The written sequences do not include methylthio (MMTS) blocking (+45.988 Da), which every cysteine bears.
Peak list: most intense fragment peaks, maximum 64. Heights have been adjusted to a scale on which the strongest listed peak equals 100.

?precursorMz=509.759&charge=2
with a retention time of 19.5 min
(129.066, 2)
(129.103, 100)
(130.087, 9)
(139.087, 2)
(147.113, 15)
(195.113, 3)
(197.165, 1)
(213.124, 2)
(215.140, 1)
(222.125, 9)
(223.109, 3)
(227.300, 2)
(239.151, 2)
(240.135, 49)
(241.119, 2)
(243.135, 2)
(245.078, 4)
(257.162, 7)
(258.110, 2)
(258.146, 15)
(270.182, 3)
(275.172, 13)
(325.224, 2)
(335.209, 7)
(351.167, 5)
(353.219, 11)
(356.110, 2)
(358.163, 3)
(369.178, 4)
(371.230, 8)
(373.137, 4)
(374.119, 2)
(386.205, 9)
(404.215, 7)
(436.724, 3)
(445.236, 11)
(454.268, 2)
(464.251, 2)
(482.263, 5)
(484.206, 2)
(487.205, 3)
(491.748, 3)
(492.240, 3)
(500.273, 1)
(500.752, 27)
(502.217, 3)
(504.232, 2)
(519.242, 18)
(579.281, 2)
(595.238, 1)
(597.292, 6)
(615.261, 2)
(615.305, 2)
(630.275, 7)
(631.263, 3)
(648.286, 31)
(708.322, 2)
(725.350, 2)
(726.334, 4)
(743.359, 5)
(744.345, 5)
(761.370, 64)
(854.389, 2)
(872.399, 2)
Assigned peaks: 129.103 is y1-H2O | 761.370 is y6 | 240.135 is b2-H2O | 648.286 is y5 | 500.752 is parent-H2O++ | 519.242 is y4 | 258.146 is b2 | 147.113 is y1 | 275.172 is y2 | 445.236 is y7++ | 353.219 is b3-H2O | 130.087 is y1-NH3 | 386.205 is y3-H2O | 371.230 is b3 | 630.275 is y5-H2O | 257.162 is y2-H2O | 404.215 is y3 | 597.292 is b5-H2O | 744.345 is b6 | 482.263 is b4-H2O | 743.359 is y6-H2O | 726.334 is b6-H2O | 245.078 is int. ED | 373.137 is int. DEQ | 487.205 is int. LEDE | 358.163 is int. LED | 436.724 is y7-NH3++ | 502.217 is y4-NH3 | 631.263 is y5-NH3 | 243.135 is int. LE | 258.110 is int. EQ | 241.119 is b2-NH3 | 615.305 is b5 | 854.389 is b7-H2O | 374.119 is int. EDE | 356.110 is int. EDE-H2O | 872.399 is b7 | 215.140 is int. LE-CO | 500.273 is b4
Call: EKLEDEQK
Match probability: 0.90
Not ruled out: none in contention
Chemical formula: C42H71N11O18
Share of listed intensity explained: 87%
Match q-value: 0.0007
Neutral mass: 1017.503 Da

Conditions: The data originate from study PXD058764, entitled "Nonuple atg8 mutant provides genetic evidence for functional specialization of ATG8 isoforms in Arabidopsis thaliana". This one is from Arabidopsis thaliana. The sample was digested using trypsin. MS/MS on Orbitrap Exploris 480, fragmentation by HCD.